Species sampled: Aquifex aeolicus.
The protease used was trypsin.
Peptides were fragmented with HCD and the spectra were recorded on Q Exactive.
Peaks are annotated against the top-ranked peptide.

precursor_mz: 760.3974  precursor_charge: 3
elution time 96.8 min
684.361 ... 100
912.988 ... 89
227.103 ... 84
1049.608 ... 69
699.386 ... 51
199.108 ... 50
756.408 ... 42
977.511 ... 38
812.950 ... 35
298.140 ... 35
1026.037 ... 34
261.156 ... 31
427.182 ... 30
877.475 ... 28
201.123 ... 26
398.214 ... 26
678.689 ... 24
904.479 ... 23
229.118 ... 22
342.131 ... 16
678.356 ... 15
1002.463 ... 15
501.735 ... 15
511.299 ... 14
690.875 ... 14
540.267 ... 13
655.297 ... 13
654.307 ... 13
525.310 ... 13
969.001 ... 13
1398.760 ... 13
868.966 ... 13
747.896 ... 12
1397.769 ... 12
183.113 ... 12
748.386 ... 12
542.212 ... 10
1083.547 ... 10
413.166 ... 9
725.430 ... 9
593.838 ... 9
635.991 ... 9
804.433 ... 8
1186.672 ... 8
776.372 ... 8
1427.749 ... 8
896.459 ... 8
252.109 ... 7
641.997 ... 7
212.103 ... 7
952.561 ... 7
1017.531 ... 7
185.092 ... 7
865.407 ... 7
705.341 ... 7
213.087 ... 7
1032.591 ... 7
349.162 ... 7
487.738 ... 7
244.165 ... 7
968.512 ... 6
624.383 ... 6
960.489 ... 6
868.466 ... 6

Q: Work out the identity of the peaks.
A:
185.092  DP-CO internal
199.108  PE-CO internal
201.123  a_2
212.103  NP internal
213.087  DP internal
227.103  PE internal
229.118  b_2
252.109  NH internal
261.156  y_2
298.140  PEA internal
342.131  DPE internal
349.162  PNH internal
398.214  y_3
413.166  DPEA internal
427.182  PEAE internal
511.299  y_4
525.310  y_9²⁺
540.267  PEAEI internal
593.838  y_10²⁺
624.383  y_5
654.307  PEAEIN internal
655.297  b_6
684.361  y_18³⁺
690.875  y_12-NH3²⁺
699.386  y_12²⁺
725.430  y_6
747.896  y_13-NH3²⁺
756.408  y_13²⁺
804.433  y_14-NH3²⁺
812.950  y_14²⁺
868.466  y_15-H2O²⁺
868.966  y_15-NH3²⁺
877.475  y_15²⁺
904.479  y_16-NH3²⁺
912.988  y_16²⁺
952.561  y_8
968.512  y_17-H2O²⁺
969.001  y_17-NH3²⁺
977.511  y_17²⁺
1017.531  y_18-NH3²⁺
1026.037  y_18²⁺
1032.591  y_9-NH3
1049.608  y_9
1083.547  y_19²⁺
1186.672  y_10
1397.769  y_12

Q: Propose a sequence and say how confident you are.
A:
1) IDPEAEINPNHPNLTILHNK - 99%